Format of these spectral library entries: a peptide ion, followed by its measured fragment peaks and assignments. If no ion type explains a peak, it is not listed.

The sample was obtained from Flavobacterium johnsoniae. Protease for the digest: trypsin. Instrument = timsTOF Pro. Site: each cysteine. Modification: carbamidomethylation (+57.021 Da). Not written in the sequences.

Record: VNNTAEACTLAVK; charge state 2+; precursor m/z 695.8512
328.161	165	b3
401.212	55	a4
429.209	71	b4
500.248	397	b5
532.280	65	y10++
611.283	142	b6-H2O
637.811	72	y12-NH3++
683.295	73	b7-NH3
686.848	94	parent-H2O++
691.380	322	y6
762.416	317	y7
873.445	65	y8-H2O
891.465	710	y8
962.501	999	y9
1063.542	234	y10
1177.586	314	y11
1291.626	136	y12
How sure: confident, 99%

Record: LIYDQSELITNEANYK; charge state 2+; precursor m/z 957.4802
199.184	18	a2
390.243	82	b3
407.157	60	int. YDQ
424.225	45	y3
495.264	51	y4
505.268	48	b4
615.314	16	b5-H2O
624.296	40	y5
633.324	156	b5
696.843	17	y12-NH3++
720.347	77	b6
738.337	148	y6
754.340	20	y13-NH3++
821.387	40	y7-H2O
835.879	47	y14-NH3++
839.390	437	y7
849.406	50	b7
945.460	64	b8-NH3
948.464	18	parent-H2O++
952.479	271	y8
962.482	70	b8
1065.549	94	y9
1075.569	59	b9
1194.596	25	y10
1281.648	141	y11
1687.811	281	y14
1913.947	999	parent
How sure: confident, 99%

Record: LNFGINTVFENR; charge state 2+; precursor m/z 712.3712
319.141	240	int. NFG
375.205	78	b3
415.199	60	b4-NH3
418.207	171	y3
432.224	200	b4
517.312	123	a5
528.286	130	b5-NH3
545.311	200	b5
565.273	579	y4
664.344	329	y5
703.357	218	parent-H2O++
743.373	84	b7-NH3
760.389	57	b7
765.390	440	y6
879.434	999	y7
992.520	196	y8
1049.544	740	y9
1196.607	877	y10
How sure: confident, 98%

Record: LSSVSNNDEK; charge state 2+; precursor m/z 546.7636
270.146	158	b3-H2O
373.165	40	y3-H2O
391.180	47	y3
431.156	54	int. SNND
505.229	201	y4
537.759	43	parent-H2O++
602.243	36	y5-NH3
619.275	179	y5
688.286	47	y6-H2O
706.302	999	y6
799.361	57	b8-H2O
805.362	160	y7
874.385	75	y8-H2O
892.403	754	y8
961.429	78	y9-H2O
979.433	876	y9
How sure: confident, 99%